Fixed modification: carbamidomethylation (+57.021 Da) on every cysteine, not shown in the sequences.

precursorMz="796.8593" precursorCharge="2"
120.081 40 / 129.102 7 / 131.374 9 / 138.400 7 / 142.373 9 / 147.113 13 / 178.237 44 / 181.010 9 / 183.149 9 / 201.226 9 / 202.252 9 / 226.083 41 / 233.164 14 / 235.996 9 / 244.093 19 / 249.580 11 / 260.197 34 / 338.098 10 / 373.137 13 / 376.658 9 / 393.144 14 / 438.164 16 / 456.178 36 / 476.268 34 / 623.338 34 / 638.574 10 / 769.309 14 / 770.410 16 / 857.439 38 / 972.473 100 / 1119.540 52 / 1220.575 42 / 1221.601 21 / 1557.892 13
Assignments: y1 = 147.113; y2 = 260.197; y4 = 476.268; y5 = 623.338; y6 = 770.410; y7 = 857.439; y8 = 972.473; y9 = 1119.540; y10 = 1220.575; b2 = 244.093; b3 = 373.137; y1-H2O = 129.102; b2-H2O = 226.083; b4-H2O = 456.178; F immonium = 120.081
Assignment: ENETFDSFFTDIK, high, 99%
Modified residues: none
Molecular formula: C72H101N15O26
Matched intensity: 68%
Bonds covered: 10 of 12
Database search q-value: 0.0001
From protein: Uncharacterized protein LOC113501095 isoform X1 (LOC113501095, A0A7E5WB21)
Residues: 116-128
Species: Trichoplusia ni
Observed mass: 1591.704 Da

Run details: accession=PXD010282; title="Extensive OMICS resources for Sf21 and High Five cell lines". The study covers Spodoptera frugiperda and Trichoplusia ni. The proteins underwent trypsin digestion. Processing: isotope clusters collapsed and converted to charge 1; other peaks left as measured.